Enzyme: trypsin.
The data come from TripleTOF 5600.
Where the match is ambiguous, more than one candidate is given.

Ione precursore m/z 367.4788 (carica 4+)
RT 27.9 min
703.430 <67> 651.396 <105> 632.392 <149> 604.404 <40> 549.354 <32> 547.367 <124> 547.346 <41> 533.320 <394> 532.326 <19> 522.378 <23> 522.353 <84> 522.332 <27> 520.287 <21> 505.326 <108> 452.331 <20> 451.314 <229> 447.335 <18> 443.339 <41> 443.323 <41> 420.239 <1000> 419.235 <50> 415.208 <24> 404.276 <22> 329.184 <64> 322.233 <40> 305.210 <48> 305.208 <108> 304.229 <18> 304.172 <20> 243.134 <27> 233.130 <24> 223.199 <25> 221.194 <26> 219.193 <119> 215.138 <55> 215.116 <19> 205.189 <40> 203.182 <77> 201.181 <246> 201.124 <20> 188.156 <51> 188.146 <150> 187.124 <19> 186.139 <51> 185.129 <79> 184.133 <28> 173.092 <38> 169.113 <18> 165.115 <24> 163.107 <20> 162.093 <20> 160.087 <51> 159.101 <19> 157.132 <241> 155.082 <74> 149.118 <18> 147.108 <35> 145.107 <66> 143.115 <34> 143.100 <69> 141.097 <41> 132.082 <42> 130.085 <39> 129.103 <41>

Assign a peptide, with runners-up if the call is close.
{"[+304.2054]-DLVAIEAK[+304.2054]": "near certain, 99%"}

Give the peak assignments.
| m/z | ion |
|---|---|
| 451.314 | y1 |
| 522.353 | y2 |
| 651.396 | y3 |
| 420.239 | b1 |
| 533.320 | b2 |
| 632.392 | b3 |
| 703.430 | b4 |
| 505.326 | a2 |
| 604.404 | a3 |
| 157.132 | int AI-CO |
| 185.129 | int AI |
| 215.138 | int IE-CO |
| 243.134 | int IE |
| 305.210 | intact tag |

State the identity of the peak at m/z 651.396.
The ion at m/z 651.396 is y3, corresponding to the last 3 residues (EAK), charge 1+.

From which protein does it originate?
Spectrin beta chain, non-erythrocytic 1 (Sptbn1, Q62261), residues 1004 to 1011.

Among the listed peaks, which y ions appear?
y1, y2 and y3.